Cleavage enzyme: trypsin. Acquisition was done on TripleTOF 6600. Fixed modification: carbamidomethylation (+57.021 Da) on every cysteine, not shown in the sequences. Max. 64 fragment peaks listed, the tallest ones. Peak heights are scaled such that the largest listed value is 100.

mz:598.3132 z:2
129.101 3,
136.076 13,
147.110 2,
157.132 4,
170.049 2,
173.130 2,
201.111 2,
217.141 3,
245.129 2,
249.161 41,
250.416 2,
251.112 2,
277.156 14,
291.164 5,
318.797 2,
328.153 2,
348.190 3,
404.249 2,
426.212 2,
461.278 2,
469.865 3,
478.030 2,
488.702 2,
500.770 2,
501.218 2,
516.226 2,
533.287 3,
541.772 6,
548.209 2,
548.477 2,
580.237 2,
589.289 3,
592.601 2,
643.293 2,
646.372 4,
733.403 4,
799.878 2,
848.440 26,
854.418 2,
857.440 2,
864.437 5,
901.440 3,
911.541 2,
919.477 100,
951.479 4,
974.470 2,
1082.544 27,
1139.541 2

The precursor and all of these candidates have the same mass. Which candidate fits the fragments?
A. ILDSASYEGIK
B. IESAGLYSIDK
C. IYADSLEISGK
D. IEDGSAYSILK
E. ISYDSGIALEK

Candidate C. Count the b and y ions that match: 3 for A, 2 for B, 11 for C, 2 for D and 2 for E.

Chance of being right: 99%
Labelled peaks:
919.477	y9
249.161	a2
1082.544	y10
848.440	y8
277.156	b2
136.076	Imm-Y
541.772	y10^2
291.164	y3
733.403	y7
646.372	y6
533.287	y5
129.101	y1-H2O
348.190	b3
404.249	y4
974.470	b9-H2O